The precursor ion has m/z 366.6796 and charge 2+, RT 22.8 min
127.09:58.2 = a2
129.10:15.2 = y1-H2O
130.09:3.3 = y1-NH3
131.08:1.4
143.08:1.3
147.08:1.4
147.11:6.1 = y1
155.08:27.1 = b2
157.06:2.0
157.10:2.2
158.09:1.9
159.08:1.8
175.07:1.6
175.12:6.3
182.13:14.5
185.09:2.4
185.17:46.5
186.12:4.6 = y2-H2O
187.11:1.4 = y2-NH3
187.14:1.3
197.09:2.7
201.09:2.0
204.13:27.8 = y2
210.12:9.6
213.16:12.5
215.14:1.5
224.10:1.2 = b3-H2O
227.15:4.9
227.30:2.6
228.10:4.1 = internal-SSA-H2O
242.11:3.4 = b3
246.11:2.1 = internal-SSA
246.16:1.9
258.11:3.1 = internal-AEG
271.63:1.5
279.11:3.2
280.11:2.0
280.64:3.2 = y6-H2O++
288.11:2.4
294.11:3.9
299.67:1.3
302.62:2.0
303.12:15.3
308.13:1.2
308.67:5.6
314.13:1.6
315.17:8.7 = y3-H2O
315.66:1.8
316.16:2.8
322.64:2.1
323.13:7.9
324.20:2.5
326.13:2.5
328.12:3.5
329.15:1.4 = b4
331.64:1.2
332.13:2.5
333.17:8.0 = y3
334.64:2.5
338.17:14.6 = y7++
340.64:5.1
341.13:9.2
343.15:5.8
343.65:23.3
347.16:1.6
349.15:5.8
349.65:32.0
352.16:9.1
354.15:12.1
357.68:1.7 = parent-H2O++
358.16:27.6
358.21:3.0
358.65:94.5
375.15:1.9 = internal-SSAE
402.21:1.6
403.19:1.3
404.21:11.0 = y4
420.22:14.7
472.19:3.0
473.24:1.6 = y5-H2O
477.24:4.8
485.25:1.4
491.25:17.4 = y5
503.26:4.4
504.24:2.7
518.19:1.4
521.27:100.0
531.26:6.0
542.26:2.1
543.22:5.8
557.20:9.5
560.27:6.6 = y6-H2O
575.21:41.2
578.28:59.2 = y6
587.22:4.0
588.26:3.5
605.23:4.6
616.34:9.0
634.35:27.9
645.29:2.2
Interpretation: GPSSAEGK 99%
Monoisotopic mass: 731.3450 Da; Explained intensity: 30%; Observed mass: 731.345 Da

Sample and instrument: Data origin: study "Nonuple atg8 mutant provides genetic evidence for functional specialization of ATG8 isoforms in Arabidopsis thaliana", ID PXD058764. The sample originates from Arabidopsis thaliana. Sample details: strain: Col-0; material: seedlings, 7-day-old; extract: streptavidin pull-down of biotinylated proteins, on-bead trypsin digest. Proteins were proteolysed with trypsin. The fragmentation method was HCD, and the measurements were made on Orbitrap Exploris 480.